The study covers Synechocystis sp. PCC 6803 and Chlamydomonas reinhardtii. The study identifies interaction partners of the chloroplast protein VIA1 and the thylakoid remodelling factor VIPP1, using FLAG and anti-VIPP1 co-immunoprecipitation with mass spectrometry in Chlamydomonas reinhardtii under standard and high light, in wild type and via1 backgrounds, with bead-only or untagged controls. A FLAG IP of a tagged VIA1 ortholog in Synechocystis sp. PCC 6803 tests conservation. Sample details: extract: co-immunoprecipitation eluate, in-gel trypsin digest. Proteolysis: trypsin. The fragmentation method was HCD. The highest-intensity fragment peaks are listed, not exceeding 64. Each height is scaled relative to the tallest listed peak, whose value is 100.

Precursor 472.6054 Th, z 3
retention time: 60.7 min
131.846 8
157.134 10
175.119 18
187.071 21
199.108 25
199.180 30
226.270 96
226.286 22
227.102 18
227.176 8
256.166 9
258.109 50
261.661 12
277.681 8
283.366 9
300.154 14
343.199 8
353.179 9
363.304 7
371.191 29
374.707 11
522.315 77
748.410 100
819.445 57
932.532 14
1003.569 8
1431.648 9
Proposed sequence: ILDAAIAPEPIHR
Probability correct: 99%
PTMs: none
Molecular formula: C64H106N18O18
Precursor mass error: +0.8 ppm
Matched intensity: 73%
Cleavages seen: 7 of 12
From protein: Elongation factor Tu, chloroplastic (CHLRE_17g737250v5, A8JCA8)
Protein's organism: Chlamydomonas reinhardtii
Measured neutral mass: 1414.794 Da
Stretches of unproven order: D3-A4, P8-E9, P10-H12
Fragment ions:
y1+: 175.119
internal DA: 187.071
internal PE-CO: 199.108
a2+: 199.180
internal PE: 227.102
b2+: 227.176
internal AAI: 256.166
internal DAA: 258.109
y4++: 261.661
internal LDA: 300.154
internal LDAA: 371.191
y6++: 374.707
y4+: 522.315
y6+: 748.410
y7+: 819.445
y8+: 932.532
y9+: 1003.569